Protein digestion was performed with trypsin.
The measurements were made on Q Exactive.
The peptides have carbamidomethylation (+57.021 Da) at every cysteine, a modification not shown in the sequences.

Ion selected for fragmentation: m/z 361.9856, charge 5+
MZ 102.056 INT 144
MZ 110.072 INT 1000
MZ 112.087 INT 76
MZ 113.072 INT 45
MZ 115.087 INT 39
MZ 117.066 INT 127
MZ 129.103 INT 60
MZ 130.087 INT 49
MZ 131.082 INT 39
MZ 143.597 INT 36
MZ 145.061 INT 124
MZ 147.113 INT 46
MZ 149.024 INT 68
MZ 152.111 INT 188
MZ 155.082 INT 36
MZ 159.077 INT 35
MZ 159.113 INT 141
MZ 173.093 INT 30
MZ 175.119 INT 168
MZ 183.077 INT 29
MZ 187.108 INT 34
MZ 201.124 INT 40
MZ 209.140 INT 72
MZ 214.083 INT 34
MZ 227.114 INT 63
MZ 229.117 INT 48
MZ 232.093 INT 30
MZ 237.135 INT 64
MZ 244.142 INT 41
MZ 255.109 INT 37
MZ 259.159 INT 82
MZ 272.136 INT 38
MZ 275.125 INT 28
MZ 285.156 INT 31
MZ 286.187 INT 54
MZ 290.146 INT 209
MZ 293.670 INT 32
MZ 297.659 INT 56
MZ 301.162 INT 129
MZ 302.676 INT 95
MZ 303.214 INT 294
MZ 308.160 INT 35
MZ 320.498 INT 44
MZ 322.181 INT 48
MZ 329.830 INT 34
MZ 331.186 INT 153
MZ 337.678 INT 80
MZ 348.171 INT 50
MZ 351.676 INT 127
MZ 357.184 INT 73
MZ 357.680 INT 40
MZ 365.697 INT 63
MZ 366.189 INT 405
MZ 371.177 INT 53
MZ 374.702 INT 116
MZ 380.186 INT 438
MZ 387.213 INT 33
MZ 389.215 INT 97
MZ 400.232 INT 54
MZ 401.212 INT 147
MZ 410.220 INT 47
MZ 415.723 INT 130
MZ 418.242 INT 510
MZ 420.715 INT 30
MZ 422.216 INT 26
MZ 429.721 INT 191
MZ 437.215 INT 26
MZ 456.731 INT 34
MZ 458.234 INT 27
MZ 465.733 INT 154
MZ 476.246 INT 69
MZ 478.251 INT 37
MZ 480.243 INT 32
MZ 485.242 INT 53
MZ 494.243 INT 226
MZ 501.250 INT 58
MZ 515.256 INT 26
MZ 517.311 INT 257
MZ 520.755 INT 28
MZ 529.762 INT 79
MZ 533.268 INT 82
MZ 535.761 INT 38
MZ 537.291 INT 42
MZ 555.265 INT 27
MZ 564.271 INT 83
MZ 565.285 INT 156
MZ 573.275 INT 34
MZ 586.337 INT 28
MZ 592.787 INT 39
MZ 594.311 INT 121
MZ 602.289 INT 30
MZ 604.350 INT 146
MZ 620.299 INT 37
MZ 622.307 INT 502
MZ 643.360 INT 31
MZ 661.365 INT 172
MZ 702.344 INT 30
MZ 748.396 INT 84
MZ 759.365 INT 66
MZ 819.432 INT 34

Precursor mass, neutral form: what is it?
Neutral mass = 5 × (m/z − 1.00728) = 1804.892 Da.

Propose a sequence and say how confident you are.
1. GSRPSHHVEASGSVDRK (very high)

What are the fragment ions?
110.072,Imm-H
418.242,y3
622.307,b6
380.186,b7^2
366.189,y7-NH3^2
303.214,y2
517.311,y4
494.243,b9^2
429.721,b8^2
152.111,y2^2
661.365,y6
465.733,y9-H2O^2
331.186,y6^2
401.212,y3-NH3
102.056,Imm-E
159.113,int SV-CO
301.162,b3
117.066,a2
145.061,b2
594.311,a6
374.702,y7^2
302.676,y5^2
748.396,y7
564.271,b11-H2O^2
259.159,y4^2
529.762,b10^2
112.087,Imm-R-NH3
209.140,int HV-CO
759.365,b7
237.135,int HV
365.697,y7-H2O^2
129.103,y1-H2O
400.232,y3-H2O
286.187,y2-NH3
371.177,b7-H2O^2
130.087,y1-NH3
229.117,int VE
322.181,y6-H2O^2
410.220,y8^2
147.113,y1
244.142,int SR
201.124,int VE-CO
592.787,b12-H2O^2
131.082,int AS-CO
272.136,int DR
478.251,int RPSH
143.597,y2-NH3^2
159.077,int AS
573.275,b11^2
214.083,int SGS-H2O
819.432,y8
187.108,int SV
329.830,b9^3
293.670,y5-H2O^2
643.360,y6-H2O
420.715,b8-H2O^2
232.093,int SGS
520.755,b10-H2O^2
275.125,int HH
586.337,y5-H2O
458.234,int SVDR
437.215,int HVEA